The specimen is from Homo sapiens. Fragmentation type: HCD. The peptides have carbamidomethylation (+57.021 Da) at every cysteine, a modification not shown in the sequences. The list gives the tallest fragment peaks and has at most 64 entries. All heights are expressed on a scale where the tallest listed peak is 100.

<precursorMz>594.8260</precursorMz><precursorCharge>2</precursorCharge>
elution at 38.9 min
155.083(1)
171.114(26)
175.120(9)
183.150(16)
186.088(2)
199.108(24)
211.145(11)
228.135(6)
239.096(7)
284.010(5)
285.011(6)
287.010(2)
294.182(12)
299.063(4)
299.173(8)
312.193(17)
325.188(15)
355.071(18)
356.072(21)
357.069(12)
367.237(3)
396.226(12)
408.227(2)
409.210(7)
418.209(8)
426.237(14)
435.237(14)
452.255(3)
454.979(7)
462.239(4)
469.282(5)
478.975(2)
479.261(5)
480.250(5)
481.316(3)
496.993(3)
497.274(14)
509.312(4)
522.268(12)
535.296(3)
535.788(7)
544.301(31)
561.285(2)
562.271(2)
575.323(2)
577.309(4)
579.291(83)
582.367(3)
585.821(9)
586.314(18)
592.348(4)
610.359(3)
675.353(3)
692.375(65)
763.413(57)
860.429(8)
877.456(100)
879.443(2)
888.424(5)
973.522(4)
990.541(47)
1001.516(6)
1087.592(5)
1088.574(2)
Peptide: TPLNALGSPYR 99%
Chemical formula: C53H85N15O16; Theoretical neutral mass: 1187.6299 Da; Precursor error: +6.4 ppm; Intensity explained: 85%; Organism: Homo sapiens; Order taken from the database: P9-Y10
Peak identities: 175.120 -> y1, 435.237 -> y3, 522.268 -> y4, 579.291 -> y5, 692.375 -> y6, 763.413 -> y7, 877.456 -> y8, 990.541 -> y9, 1087.592 -> y10, 544.301 -> y10++, 199.108 -> b2, 312.193 -> b3, 426.237 -> b4, 497.274 -> b5, 610.359 -> b6, 418.209 -> y3-NH3, 561.285 -> y5-H2O, 675.353 -> y6-NH3, 860.429 -> y8-NH3, 973.522 -> y9-NH3, 535.296 -> y10-H2O++, 535.788 -> y10-NH3++, 294.182 -> b3-H2O, 408.227 -> b4-H2O, 409.210 -> b4-NH3, 479.261 -> b5-H2O, 480.250 -> b5-NH3, 592.348 -> b6-H2O, 171.114 -> a2, 469.282 -> a5, 582.367 -> a6, 585.821 -> precursor-H2O++, 586.314 -> precursor-NH3++, 183.150 -> internal PL-CO, 186.088 -> internal NA, 211.145 -> internal PL, 228.135 -> internal LN, 299.173 -> internal LNA, 325.188 -> internal PLN, 396.226 -> internal PLNA, 509.312 -> internal PLNAL